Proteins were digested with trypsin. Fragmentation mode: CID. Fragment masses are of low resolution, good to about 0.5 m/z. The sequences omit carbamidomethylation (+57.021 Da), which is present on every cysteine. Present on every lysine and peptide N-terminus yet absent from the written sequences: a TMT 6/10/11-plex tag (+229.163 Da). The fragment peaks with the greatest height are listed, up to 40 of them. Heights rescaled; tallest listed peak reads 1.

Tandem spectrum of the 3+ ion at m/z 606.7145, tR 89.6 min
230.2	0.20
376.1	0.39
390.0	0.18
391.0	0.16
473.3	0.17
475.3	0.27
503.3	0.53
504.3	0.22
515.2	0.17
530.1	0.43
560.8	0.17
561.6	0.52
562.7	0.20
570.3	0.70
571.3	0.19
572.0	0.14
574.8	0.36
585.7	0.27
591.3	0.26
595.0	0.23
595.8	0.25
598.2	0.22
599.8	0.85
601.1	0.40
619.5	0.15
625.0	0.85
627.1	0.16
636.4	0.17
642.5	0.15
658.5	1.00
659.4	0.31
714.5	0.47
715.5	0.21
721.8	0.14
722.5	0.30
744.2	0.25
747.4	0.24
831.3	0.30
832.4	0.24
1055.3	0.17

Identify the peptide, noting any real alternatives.
CLPPPPKPPK
Reliability: very high, 99%
Competing matches: none close

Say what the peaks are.
ion	m/z
y1	376.1
b1	390.0
y2	473.3
a2	475.3
b2	503.3
b2 M+1	504.3
y6++	561.6
y3	570.3
y3 M+1	571.3
p-H2O+++	601.1
b7++	625.0
y8++	658.5
b9++	721.8